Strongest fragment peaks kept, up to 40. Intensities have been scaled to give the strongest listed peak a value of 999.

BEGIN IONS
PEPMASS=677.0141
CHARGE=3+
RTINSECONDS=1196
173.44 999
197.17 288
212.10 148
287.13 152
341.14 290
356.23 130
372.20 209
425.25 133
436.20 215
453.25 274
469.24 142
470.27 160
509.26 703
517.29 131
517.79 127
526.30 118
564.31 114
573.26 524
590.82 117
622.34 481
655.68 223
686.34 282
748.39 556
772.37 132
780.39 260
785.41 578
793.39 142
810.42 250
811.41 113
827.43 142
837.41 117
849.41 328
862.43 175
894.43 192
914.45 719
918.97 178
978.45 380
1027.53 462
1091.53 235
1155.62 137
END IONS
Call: KINNPNEKLEYLHNM(+15.99)R
ID confidence: near certain, 99%
Mods: oxidation on M15 | Chemical formula: C87H141N27O27S | Theoretical neutral mass: 2028.0211 Da | Mass error: -0.3 ppm | Share of listed intensity explained: 78% | Cleavages seen: 10 of 15 | From protein: Glycosyltransferase (CD630_02400, Q18CX6) | Location: 583-598 | Species: Clostridioides difficile | Precursor neutral mass: 2028.020 Da | Order not fixed by the main ion series: K1-I2, P5-E7, N14-R16
Fragment matches: {"287.13": "y4(2+)", "341.14": "int PNE", "356.23": "b3", "372.20": "y3-CH4SO", "436.20": "y3", "453.25": "b4-NH3", "469.24": "int PNEK", "470.27": "b4", "509.26": "y4-CH4SO", "517.29": "b9-H2O(2+)", "517.79": "b9-NH3(2+)", "526.30": "b9(2+)", "573.26": "y4", "590.82": "b10(2+)", "622.34": "y5-CH4SO", "655.68": "prec-CH4SO(3+)", "686.34": "y5", "748.39": "y12-CH4SO(2+)", "780.39": "y12(2+)", "785.41": "y6-CH4SO", "793.39": "b7-NH3", "810.42": "b7", "837.41": "y13(2+)", "849.41": "y6", "862.43": "y14-CH4SO(2+)", "894.43": "y14(2+)", "914.45": "y7-CH4SO", "978.45": "y7", "1027.53": "y8-CH4SO", "1091.53": "y8"}

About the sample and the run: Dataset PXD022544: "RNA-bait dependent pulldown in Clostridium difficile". Organism: Clostridioides difficile 630. Conditions of this sample: strain: 630; material: cell lysate; extract: RNA-bait pull-down eluate (streptavidin beads). enzyme=trypsin. Instrument and fragmentation method: Orbitrap Fusion, HCD.